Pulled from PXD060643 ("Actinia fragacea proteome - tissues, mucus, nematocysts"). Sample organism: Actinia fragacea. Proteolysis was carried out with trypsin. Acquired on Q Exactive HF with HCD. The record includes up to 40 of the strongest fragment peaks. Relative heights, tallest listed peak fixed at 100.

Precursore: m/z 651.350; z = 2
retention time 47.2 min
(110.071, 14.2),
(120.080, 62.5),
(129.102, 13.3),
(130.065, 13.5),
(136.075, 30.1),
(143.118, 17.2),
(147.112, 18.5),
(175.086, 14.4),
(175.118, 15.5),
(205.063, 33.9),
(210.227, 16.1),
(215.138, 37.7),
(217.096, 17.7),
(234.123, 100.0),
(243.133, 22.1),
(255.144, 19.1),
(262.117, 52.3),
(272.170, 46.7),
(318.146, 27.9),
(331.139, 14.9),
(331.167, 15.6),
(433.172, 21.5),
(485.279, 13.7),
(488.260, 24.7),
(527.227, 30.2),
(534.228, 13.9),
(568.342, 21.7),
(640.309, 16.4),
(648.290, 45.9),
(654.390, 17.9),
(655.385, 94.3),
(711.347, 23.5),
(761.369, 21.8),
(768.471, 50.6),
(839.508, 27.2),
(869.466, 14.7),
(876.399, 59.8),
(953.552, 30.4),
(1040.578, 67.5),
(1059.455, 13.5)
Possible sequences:
1. NFSNAIGINVPR 0.99
Modifications: none
Molecular formula: C57H92N18O17
Calculated mass: 1300.6888 Da
Explained intensity: 50%
Assignments: 175.118 [y1]; 272.170 [y2]; 485.279 [y4]; 655.385 [y6]; 768.471 [y7]; 839.508 [y8]; 953.552 [y9]; 1040.578 [y10]; 262.117 [b2]; 534.228 [b5]; 255.144 [y2-NH3]; 331.139 [b3-H2O]; 234.123 [a2]; 120.080 [imm. F]